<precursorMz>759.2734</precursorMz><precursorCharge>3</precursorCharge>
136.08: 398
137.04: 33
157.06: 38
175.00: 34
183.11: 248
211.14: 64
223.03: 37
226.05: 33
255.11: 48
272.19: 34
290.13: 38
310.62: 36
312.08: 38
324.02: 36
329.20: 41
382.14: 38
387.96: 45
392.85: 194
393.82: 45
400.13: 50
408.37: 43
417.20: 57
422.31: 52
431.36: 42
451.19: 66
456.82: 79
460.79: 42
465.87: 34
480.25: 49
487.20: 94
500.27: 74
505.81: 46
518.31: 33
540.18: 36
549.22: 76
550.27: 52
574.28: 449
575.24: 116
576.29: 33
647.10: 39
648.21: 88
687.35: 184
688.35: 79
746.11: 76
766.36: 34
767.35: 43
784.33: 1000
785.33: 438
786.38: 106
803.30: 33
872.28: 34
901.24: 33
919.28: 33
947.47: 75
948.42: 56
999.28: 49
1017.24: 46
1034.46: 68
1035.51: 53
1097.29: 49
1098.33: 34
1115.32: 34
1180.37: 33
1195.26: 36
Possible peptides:
- SRS(+79.97)S(+79.97)S(+79.97)VGS(+79.97)SSSYPISSAGPR, probability 20%
- S(+79.97)RS(+79.97)SS(+79.97)VGSSS(+79.97)SYPISSAGPR, probability 20%
- S(+79.97)RS(+79.97)SS(+79.97)VGSS(+79.97)SSYPISSAGPR, probability 15%
- S(+79.97)RS(+79.97)SS(+79.97)VGS(+79.97)SSSYPISSAGPR, probability 15%
Measured neutral mass: 2274.798 Da
Explained peaks (best match):
imm Y: 136.08
y1: 175.00
b2-H2O: 226.05
y2-NH3: 255.11
y2: 272.19
y3-NH3: 312.08
b5-H3PO4^2: 324.02
y3: 329.20
y4-H2O: 382.14
y8^2: 392.85
y4: 400.13
y5: 487.20
y6: 574.28
y6 13C: 575.24
b5-H3PO4: 647.10
y7: 687.35
y8-NH3: 767.35
y8: 784.33
y8 13C: 785.33
b7: 901.24
y9: 947.47
y9 13C: 948.42
y10: 1034.46
y10 13C: 1035.51

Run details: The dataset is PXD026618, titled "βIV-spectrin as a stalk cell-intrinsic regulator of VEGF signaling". The sample was obtained from Mus musculus. Sample conditions: material: endothelial cells; extract: phosphopeptide enrichment, TiO2. MS used: Orbitrap Fusion Lumos. MS2 resolution: low (0.5 m/z tolerance).